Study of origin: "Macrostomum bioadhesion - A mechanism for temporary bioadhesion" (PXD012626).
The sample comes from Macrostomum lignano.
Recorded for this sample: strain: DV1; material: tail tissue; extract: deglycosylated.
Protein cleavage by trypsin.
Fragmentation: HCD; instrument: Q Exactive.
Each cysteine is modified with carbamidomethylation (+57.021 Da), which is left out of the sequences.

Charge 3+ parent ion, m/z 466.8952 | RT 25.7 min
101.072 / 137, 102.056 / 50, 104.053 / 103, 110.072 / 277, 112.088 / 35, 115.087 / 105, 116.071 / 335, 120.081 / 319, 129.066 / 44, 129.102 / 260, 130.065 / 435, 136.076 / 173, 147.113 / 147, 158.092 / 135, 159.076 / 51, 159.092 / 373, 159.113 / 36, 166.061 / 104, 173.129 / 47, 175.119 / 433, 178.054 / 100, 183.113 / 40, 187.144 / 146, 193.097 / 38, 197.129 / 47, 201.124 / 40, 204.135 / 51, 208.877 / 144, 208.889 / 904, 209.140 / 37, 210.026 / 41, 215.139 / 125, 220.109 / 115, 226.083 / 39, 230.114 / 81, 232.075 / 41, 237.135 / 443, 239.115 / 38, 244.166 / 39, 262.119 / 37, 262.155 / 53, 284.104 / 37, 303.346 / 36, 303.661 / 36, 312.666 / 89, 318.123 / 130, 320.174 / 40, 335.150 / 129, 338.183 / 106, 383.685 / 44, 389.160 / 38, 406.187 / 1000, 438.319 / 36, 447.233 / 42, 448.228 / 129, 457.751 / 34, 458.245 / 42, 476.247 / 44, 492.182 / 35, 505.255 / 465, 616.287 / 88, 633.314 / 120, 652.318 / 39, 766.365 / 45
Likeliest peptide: VHTQWNQVACR
Reliability: secure, 99%
Mods: only the fixed ones
Monoisotopic mass: 1397.6623 Da
Error: +1.1 ppm
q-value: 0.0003
Observed mass: 1397.664 Da
Order not shown by the fragments: V1-H2, Q4-W5
Assignments:
y1 175.119
y2 335.150
y3 406.187
y4 505.255
y5 633.314
b2 237.135
b3 338.183
b5 652.318
b6 766.365
b6²⁺ 383.685
y1-NH3 158.092
y2-NH3 318.123
y3-NH3 389.160
y5-NH3 616.287
b3-H2O 320.174
b4-H2O 448.228
a2 209.140
internal TQ 230.114
internal AC 232.075
internal HT 239.115
imm Q 101.072
imm H 110.072
imm R-NH3 112.088
imm W 159.092